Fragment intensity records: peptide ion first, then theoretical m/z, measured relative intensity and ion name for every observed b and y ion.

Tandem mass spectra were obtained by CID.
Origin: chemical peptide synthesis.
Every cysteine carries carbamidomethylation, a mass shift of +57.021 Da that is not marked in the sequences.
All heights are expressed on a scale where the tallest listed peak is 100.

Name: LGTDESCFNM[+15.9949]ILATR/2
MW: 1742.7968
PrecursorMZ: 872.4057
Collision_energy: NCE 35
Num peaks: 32
272.160 2 b3
276.167 24 y2
347.204 91 y3
387.187 14 b4
417.729 1 y7 2+
460.288 92 y4
491.263 1 y8 2+
516.230 12 b5
571.278 3 y9 2+
573.372 51 y5
603.262 7 b6
614.794 4 y10 2+
679.316 1 y11 2+
720.407 31 y6
736.829 3 y12 2+
763.293 9 b7
815.864 4 y14 2+
834.450 80 y7
910.361 10 b8
981.519 73 y8
1024.404 8 b9
1141.549 77 y9
1171.439 11 b10
1228.581 100 y10
1284.524 27 b11
1357.624 29 y11
1397.608 35 b12
1468.645 16 b13
1472.651 7 y12
1569.692 8 b14
1573.698 1 y13
1630.720 1 y14

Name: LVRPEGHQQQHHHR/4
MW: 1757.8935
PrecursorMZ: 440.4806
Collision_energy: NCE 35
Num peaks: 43
150.417 1 y3 3+
156.593 4 y2 2+
175.119 17 y1
185.134 7 b3 2+
196.103 1 y4 3+
213.160 5 b2
225.122 31 y3 2+
238.790 2 y5 3+
293.651 8 y4 2+
298.182 1 b5 2+
312.178 18 y2
324.162 8 y7 3+
349.189 21 b9 3+
357.681 1 y5 2+
369.261 10 b3
369.848 14 y8 3+
388.855 100 y9 3+
391.876 7 b10 3+
395.222 16 b7 2+
421.710 52 y6 2+
431.870 43 y10 3+
449.237 17 y3
459.251 22 b8 2+
464.221 2 y11 3+
466.314 2 b4
485.739 31 y7 2+
516.254 79 y12 3+
523.281 11 b9 2+
528.935 23 b13 3+
549.277 79 y13 3+
554.269 7 y8 2+
582.780 5 y9 2+
586.296 5 y4
587.310 12 b10 2+
595.356 47 b5
647.301 5 y10 2+
652.378 11 b6
655.839 33 b11 2+
714.354 1 y5
724.369 10 b12 2+
789.437 4 b7
917.495 1 b8
1173.612 1 b10

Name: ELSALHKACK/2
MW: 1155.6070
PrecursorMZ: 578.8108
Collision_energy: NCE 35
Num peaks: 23
243.134 9 b2
307.143 19 y2
322.171 7 y5 2+
326.177 3 b6 2+
330.166 2 b3
378.181 49 y3
390.224 6 b7 2+
401.203 7 b4
414.231 12 y7 2+
457.747 100 y8 2+
505.758 38 b9 2+
506.276 67 y4
514.287 92 b5
514.289 92 y9 2+
643.334 86 y5
651.346 38 b6
756.419 59 y6
779.441 18 b7
827.456 16 y7
850.478 14 b8
914.488 34 y8
1010.509 59 b9
1027.572 13 y9